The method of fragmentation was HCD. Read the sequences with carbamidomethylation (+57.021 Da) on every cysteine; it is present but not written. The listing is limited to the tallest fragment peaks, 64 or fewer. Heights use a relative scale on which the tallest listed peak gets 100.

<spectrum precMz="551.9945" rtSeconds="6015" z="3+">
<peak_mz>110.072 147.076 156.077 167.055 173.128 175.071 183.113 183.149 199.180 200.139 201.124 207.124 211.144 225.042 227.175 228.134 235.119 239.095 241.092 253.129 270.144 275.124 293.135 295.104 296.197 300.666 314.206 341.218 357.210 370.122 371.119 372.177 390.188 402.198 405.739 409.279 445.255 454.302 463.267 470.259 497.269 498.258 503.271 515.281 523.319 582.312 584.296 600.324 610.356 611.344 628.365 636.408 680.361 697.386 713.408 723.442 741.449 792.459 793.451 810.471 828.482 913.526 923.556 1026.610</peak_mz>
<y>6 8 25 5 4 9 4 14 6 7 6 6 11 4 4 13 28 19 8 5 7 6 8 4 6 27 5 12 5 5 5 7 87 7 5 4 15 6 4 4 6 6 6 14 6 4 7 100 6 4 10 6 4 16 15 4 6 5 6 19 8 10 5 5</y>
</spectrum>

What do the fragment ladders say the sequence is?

Taking the precursor at m/z 551.9945 with its charge of 3+, we get a neutral mass of 1652.962 Da.

y series, reading in from the C-terminus, initial value water plus a proton (19.018):
y1 156.077: +137.059 = H
y2 293.135: +137.058 = H
y3 390.188: +97.053 = P
y4 503.271: +113.083 = L/I
y5 600.324: +97.053 = P
y6 713.408: +113.084 = L/I
y8 913.526: +200.118 = possibly L/I + S, or T + V (order not shown)
y9 1026.610: +113.084 = L/I
Remainder from the last y ion to MH+: 627.36 = a gap that this step does not resolve

Starting from a proton (1.007), the b series reads from the N-terminus:
b2 175.071: +174.064 = a gap consistent with S + S
b4 402.198: +227.127 = possibly A + R, or L/I + N, or Q + V (order not shown)
b5 515.281: +113.083 = L/I
b6 628.365: +113.084 = L/I
b7 741.449: +113.084 = L/I
b8 828.482: +87.033 = S

Joining the ladders at b 828.482 and y 713.408: 113.09 = L/I

Combined: [174.064][227.127]LLLSLLPLPHH. These steps give only the mass of each gap. Leu and Ile weigh the same, so both are written L.

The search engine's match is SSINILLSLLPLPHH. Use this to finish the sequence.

174.064: SS, 174.064 by calculation
227.127: IN, 227.127 by calculation
Total: 1652.961 Da calculated, 1652.962 Da from the precursor.

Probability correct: 99%
Peak assignments: 600.32 y5, 390.19 y3, 235.12 internal-PH, 300.67 y5^2+, 156.08 y1, 810.47 b8-H2O, 713.41 y6, 445.26 internal-PLPH, 183.15 internal-LP-CO, 515.28 b5, 228.13 internal-IN, 341.22 internal-INI, 211.14 internal-LP, 628.37 b6, 913.53 y8, 175.07 b2, 147.08 a2, 293.14 y2, 828.48 b8, 402.20 b4, 270.14 b3-H2O, 200.14 internal-IN-CO, 372.18 y3-H2O, 110.07 imm(H), 296.20 internal-LLS-H2O, 610.36 b6-H2O, 741.45 b7, 503.27 y4, 201.12 internal-SI, 497.27 b5-H2O, 454.30 internal-INIL, 275.12 y2-H2O, 207.12 internal-PH-CO, 498.26 b5-NH3, 199.18 internal-IL-CO, 1026.61 y9, 357.21 y6^2+, 923.56 b9-H2O, 314.21 internal-LLS, 173.13 internal-SI-CO, 723.44 b7-H2O, 183.11 internal-SI-H2O, 611.34 b6-NH3, 227.18 internal-IL